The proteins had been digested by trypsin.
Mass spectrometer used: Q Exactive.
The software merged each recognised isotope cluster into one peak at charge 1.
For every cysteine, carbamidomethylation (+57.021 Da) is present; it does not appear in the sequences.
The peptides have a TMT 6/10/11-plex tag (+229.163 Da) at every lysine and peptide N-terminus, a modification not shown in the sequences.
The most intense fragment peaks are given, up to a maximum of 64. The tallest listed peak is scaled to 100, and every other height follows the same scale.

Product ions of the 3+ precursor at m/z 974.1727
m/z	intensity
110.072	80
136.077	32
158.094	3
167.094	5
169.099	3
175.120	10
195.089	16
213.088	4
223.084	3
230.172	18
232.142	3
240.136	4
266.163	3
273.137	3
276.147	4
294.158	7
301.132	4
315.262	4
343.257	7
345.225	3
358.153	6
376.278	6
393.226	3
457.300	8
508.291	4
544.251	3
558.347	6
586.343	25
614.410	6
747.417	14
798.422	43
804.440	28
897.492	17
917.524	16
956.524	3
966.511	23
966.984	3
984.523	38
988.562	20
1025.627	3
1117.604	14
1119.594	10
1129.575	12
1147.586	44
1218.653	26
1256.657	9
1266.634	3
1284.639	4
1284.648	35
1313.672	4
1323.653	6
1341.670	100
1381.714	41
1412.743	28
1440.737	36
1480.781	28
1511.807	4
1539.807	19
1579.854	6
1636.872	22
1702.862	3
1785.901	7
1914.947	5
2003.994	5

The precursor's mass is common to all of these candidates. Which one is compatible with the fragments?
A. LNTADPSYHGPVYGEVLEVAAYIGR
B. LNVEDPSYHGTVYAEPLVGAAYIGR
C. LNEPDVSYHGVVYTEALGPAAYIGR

C, peptide LNEPDVSYHGVVYTEALGPAAYIGR. Number of matched b and y ions: 7 for A, 13 for B and 28 for C.

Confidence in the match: firm
Assignments:
110.07,H immonium
136.08,Y immonium
158.09,y1-NH3
167.09,HG-CO internal
169.10,PA internal
175.12,y1
195.09,HG internal
213.09,PD internal
230.17,cleaved tag
232.14,y2
240.14,PAA internal
273.14,YH-CO internal
294.16,HGV internal
301.13,YH internal
315.26,a1
343.26,b1
345.23,y3
358.15,YHG internal
393.23,HGVV internal
457.30,b2
508.29,y4
558.35,a3
586.34,b3
747.42,y7
798.42,b5
804.44,y8
897.49,b6
917.52,y9
956.52,a7
966.51,b7-H2O
966.98,b15++
984.52,b7
988.56,y10
1117.60,y11
1119.59,a8
1129.58,b8-H2O
1147.59,b8
1218.65,y12
1256.66,a9
1266.63,b9-H2O
1284.64,b9
1313.67,a10
1323.65,b10-H2O
1341.67,b10
1381.71,y13
1412.74,a11
1440.74,b11
1480.78,y14
1511.81,a12
1539.81,b12
1579.85,y15
1636.87,y16
1702.86,b13
1785.90,b14-H2O
1914.95,b15-H2O
2003.99,b16